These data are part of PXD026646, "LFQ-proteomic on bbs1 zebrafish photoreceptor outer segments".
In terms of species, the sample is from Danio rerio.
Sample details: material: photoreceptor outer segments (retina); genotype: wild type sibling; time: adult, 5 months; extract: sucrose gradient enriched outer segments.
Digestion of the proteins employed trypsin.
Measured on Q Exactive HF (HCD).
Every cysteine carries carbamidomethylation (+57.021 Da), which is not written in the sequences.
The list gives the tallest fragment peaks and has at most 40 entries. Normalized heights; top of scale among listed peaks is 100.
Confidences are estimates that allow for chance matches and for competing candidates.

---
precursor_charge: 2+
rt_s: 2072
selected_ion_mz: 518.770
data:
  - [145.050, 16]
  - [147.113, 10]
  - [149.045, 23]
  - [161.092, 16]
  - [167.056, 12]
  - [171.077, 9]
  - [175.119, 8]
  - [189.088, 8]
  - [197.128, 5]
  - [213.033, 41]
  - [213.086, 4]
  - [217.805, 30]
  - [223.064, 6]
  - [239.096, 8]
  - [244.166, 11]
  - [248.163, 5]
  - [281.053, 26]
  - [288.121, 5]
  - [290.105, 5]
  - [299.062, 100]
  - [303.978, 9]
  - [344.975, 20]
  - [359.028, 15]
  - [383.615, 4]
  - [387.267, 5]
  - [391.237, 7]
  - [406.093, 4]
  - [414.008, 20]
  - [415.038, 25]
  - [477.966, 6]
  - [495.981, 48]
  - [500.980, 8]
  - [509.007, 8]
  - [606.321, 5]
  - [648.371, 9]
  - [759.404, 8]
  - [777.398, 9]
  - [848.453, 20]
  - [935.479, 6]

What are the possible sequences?
TSAETGVFPK
Conf.: 99%

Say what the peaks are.
147.113  y1
161.092  a2
171.077  b2-H2O
189.088  b2
244.166  y2
391.237  y3
648.371  y6
759.404  y7-H2O
848.453  y8
935.479  y9

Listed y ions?
y1, y2, y3, y6, y8 and y9.